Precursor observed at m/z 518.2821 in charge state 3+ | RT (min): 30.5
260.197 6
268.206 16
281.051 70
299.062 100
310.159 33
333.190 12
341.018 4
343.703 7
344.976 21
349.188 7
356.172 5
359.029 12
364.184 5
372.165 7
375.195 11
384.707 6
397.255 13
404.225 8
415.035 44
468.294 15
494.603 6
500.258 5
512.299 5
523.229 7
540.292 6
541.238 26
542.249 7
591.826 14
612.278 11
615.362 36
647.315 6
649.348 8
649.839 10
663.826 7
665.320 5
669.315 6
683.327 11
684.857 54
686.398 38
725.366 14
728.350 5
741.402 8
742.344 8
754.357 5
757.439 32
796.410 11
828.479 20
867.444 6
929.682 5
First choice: ALADK[Biotin]AAAFAHLK
Confidence: 0.90
Modified residues: biotinylation on K5 | Calculated mass: 1551.8232 Da | Explained intensity: 40% | Backbone bonds with an ion: 11 of 12 | Neutral mass: 1551.824 Da | Residues the ladder does not order: L12-K13
Labelled peaks: 684.86 -> y11 2+, 686.40 -> y6, 615.36 -> y5, 757.44 -> y7, 828.48 -> y8, 468.29 -> y4, 725.37 -> b5, 591.83 -> y9 2+, 397.26 -> y3, 612.28 -> internal ADK[Biotin]A, 796.41 -> b6, 741.40 -> y12 2+, 649.35 -> y10 2+, 343.70 -> y6 2+, 260.20 -> y2, 494.60 -> y12 3+, 867.44 -> b7, 647.32 -> b11 2+, 356.17 -> internal FAH

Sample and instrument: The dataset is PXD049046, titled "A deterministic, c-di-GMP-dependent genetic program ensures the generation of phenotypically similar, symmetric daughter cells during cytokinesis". Organism of origin: Myxococcus xanthus. Sample conditions: material: cells; treatment: biotin 100 µM and cephalexin 35 µg/ml; time: 4 h; medium: 1% CTT liquid medium; extract: streptavidin enrichment of biotinylated proteins, on-bead tryptic digest. Proteins were cut into peptides with trypsin. Peptides were fragmented with HCD and the spectra were recorded on Orbitrap Exploris 480.